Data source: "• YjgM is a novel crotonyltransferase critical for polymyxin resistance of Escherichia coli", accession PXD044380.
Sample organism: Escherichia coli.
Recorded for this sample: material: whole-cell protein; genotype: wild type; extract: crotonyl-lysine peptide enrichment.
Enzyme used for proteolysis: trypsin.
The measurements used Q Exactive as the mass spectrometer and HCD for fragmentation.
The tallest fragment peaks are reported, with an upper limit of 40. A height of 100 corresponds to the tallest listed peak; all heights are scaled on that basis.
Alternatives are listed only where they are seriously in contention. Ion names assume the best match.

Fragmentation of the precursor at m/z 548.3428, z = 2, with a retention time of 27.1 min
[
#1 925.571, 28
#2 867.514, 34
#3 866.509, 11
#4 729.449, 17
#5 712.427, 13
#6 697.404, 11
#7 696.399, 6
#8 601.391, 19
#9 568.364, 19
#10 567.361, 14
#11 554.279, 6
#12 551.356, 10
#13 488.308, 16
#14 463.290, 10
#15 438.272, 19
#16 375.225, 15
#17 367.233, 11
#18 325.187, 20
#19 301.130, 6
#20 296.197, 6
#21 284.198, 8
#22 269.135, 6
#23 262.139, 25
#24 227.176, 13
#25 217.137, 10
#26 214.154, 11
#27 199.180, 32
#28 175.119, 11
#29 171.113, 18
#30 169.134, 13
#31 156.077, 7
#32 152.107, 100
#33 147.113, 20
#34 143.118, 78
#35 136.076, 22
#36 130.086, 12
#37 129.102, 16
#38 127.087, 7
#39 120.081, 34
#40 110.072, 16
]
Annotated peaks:
147.113: y1 +K
262.139: y2 +D
375.225: y3 +L
488.308: y4 +L
601.391: y5 +L
729.449: y6 +Q
925.571: y7 +K[Crotonyl]
463.290: y7²⁺
171.113: b2 +AV
367.233: b3 +K[Crotonyl]
129.102: y1-H2O
130.086: y1-NH3
712.427: y6-NH3
143.118: a2
438.272: K[Crotonyl]QL internal
551.356: K[Crotonyl]QLL internal
Potential peptides:
1. AVK[Crotonyl]QLLLDK	confident, 99%
Modifications: crotonylation on K3
Elemental formula: C51H90N12O14
Error: +1.0 ppm
Explained intensity: 44%
Bonds covered: 7 of 8
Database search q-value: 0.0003